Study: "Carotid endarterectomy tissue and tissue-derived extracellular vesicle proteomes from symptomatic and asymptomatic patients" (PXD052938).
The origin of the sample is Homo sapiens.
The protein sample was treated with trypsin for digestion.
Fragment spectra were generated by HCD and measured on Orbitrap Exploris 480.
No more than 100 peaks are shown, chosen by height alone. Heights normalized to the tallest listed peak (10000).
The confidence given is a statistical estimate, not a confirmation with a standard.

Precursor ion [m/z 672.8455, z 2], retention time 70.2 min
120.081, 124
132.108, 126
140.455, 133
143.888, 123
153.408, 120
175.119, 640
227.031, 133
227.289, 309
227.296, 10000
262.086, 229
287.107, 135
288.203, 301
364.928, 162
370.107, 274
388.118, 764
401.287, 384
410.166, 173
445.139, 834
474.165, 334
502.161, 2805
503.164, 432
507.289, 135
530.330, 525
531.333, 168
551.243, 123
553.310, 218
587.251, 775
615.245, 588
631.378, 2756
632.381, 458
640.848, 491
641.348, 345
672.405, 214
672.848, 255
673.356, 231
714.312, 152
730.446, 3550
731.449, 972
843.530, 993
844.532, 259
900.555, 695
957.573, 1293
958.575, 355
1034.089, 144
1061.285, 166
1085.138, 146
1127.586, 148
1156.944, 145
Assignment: [-17.0265]-QEM[+15.9949]GGIVTELIR
Confidence in the match: 99%
Mods: cyclisation to pyroglutamate on the N-terminus and oxidation on M3 | Molecular formula: C57H97N15O20S | Calculated monoisotopic mass: 1343.6755 Da | Precursor error: +0.7 ppm | Matched intensity: 63% | Backbone bonds with an ion: 9 of 11 | Protein's organism: Homo sapiens | Measured neutral mass: 1343.676 Da
Peak labels:
- 175.119: y1
- 262.086: int M[+15.9949]GG
- 288.203: y2
- 370.107: b3-H2O
- 388.118: b3
- 401.287: y3
- 445.139: b4
- 474.165: a5
- 502.161: b5
- 503.164: b5 iso1
- 530.330: y4
- 531.333: y4 iso1
- 551.243: b6-CH4SO
- 587.251: a6
- 615.245: b6
- 631.378: y5
- 632.381: y5 iso1
- 640.848: prec-CH4SO(2+)
- 641.348: prec-CH4SO(2+) iso1
- 672.848: prec(2+)
- 673.356: prec(2+) iso1
- 714.312: b7
- 730.446: y6
- 731.449: y6 iso1
- 843.530: y7
- 844.532: y7 iso1
- 900.555: y8
- 957.573: y9
- 958.575: y9 iso1